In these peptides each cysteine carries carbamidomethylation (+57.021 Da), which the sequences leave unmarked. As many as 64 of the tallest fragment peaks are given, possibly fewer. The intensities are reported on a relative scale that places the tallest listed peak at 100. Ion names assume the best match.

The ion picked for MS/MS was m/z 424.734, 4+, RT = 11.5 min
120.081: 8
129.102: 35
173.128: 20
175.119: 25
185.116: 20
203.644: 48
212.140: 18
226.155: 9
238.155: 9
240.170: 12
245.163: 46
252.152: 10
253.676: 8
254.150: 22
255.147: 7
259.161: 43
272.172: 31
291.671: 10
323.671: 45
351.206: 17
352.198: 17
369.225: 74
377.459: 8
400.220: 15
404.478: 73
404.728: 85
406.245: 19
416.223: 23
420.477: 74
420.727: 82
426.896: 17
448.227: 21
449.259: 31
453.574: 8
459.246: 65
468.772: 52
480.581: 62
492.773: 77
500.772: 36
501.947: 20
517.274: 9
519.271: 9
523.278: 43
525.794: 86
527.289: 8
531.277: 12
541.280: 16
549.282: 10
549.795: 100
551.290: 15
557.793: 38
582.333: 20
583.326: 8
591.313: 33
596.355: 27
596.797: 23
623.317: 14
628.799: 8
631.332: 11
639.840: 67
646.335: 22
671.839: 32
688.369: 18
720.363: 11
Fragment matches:
175.119,y(1)
272.172,y(2)
369.225,y(3)
185.116,y(3) 2+
596.355,y(6)
449.259,y(8) 2+
492.773,y(9) 2+
549.795,y(10) 2+
623.317,y(11) 2+
671.839,y(12) 2+
448.227,y(12) 3+
720.363,y(13) 2+
480.581,y(13) 3+
523.278,y(14) 3+
129.102,b(2) 2+
226.155,b(4) 2+
255.147,y(2)-NH3
352.198,y(3)-NH3
541.280,y(10)-NH3 2+
591.313,y(11)-CH4SO 2+
639.840,y(12)-CH4SO 2+
688.369,y(13)-CH4SO 2+
240.170,b(2)-NH3
420.477,p-NH3 4+
420.727,p-NH3 4+ M+1
Proposed sequence: KKPPM(ox)NSMR(me)GGLPPR 75%; else KKPPMNSM(ox)R(me)GGLPPR 25%
Localization is not certain.
Source protein: RNA-binding protein EWS (EWSR1, Q01844)
Residues: 447-461

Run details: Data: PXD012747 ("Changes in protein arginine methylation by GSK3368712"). The sample material stems from Homo sapiens. The enzyme used for digestion was trypsin. Precursors were fragmented using HCD.